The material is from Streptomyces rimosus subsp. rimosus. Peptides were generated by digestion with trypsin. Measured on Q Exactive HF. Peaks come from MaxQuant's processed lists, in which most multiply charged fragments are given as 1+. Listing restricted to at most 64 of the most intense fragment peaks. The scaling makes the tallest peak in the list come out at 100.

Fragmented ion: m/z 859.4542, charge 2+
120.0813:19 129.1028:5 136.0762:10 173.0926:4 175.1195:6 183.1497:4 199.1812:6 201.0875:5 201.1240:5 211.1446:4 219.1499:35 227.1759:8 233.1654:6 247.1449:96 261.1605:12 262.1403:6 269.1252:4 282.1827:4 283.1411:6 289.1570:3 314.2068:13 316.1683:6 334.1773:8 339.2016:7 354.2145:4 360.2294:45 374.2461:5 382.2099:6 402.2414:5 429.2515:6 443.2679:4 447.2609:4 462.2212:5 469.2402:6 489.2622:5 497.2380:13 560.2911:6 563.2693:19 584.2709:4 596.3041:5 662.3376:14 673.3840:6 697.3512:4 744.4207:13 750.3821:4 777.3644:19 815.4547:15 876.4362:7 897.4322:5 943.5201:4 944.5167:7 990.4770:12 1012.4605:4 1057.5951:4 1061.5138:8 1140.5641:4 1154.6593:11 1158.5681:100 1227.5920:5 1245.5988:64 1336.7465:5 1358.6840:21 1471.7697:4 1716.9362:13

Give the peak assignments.
y_11 1158.5681
b_2 247.1449
y_12 1245.5988
b_3 360.2294
a_2 219.1499
y_13 1358.6840
y_5 563.2693
y_7 777.3644
immonium F 120.0813
y_6 662.3376
int PANVD 497.2380
int LLS 314.2068
int FL 261.1605
y_9 990.4770
y_10 1061.5138
int LL 227.1759
y_8 876.4362
int LL-CO 199.1812
int PAN 283.1411
int FL-CO 233.1654
y_2 262.1403
int PANV 382.2099
int LS 201.1240
y_1-H2O 129.1028
int AE 201.0875
int PANVDV 596.3041
y_12-H2O 1227.5920
y_4 462.2212
int FLL 374.2461
y_14 1471.7697
int TA 173.0926
y_11-H2O 1140.5641

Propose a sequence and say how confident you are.
VFLLSPANVDVTAEDK - confident, 99%

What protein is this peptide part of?
Cell division protein SepF (sepF2, A0ABY3Z9D7), residues 179 to 194.

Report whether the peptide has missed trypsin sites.
None present.

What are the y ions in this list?
y2, y4, y5, y6, y7, y8, y9, y10, y11, y12, y13 and y14.

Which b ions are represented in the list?
b2 and b3.